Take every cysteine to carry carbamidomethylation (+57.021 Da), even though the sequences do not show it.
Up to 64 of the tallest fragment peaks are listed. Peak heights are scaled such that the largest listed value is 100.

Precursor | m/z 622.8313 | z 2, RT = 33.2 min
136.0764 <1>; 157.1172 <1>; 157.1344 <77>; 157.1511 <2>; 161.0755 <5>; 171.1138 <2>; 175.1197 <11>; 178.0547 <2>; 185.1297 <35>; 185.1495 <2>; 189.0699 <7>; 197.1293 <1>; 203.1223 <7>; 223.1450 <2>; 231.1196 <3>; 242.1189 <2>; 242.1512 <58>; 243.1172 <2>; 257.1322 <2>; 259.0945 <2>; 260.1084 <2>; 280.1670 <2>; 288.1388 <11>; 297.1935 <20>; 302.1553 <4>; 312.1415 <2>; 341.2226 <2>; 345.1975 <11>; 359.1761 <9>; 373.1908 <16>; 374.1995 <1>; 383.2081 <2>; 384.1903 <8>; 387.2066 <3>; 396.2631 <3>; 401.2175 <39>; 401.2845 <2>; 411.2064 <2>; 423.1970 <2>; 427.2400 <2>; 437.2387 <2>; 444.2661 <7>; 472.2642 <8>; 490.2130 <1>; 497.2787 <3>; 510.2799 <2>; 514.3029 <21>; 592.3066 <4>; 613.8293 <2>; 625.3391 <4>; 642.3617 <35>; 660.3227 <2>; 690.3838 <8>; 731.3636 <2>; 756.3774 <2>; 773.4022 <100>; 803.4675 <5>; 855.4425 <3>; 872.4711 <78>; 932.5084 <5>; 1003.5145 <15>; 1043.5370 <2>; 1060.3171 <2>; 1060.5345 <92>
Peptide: ALGMVMQLPER (99%)
Modifications: none | Elemental formula: C53H93N15O15S2 | Share of listed intensity explained: 88% | Backbone bonds with an ion: 8 of 10 | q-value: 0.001 | Source protein: ATP-dependent zinc metalloprotease FtsH (ftsH, A0A1I3VY00) | Taxon: Methylocapsa palsarum
Assignments: {"y1": 175.1197, "y3": 401.2175, "y4": 514.3029, "y5": 642.3617, "y6": 773.4022, "y6^2": 387.2066, "y7": 872.4711, "y8": 1003.5145, "y9": 1060.5345, "b2": 185.1297, "b3": 242.1512, "b4": 373.1908, "b5": 472.2642, "b7": 731.3636, "y3-H2O": 383.2081, "y3-NH3": 384.1903, "y4-NH3": 497.2787, "y5-NH3": 625.3391, "y6-NH3": 756.3774, "y7-NH3": 855.4425, "a2": 157.1344, "a4": 345.1975, "a5": 444.2661, "precursor-H2O^2": 613.8293, "int. GM-CO": 161.0755, "int. LG": 171.1138, "int. GM": 189.0699, "int. MV-CO": 203.1223, "int. MV": 231.1196, "int. MQ": 260.1084, "int. GMV": 288.1388, "int. LGM": 302.1553, "int. VMQ": 359.1761}

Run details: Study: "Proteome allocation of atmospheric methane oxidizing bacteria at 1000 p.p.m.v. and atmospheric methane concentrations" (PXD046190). Species in the dataset: Methylocystis rosea SV97 and Methylocapsa palsarum. Experimental condition: strain: MG08; material: cells from filter culture. Proteolysis was carried out with trypsin. Acquired on Orbitrap Exploris 480 with HCD.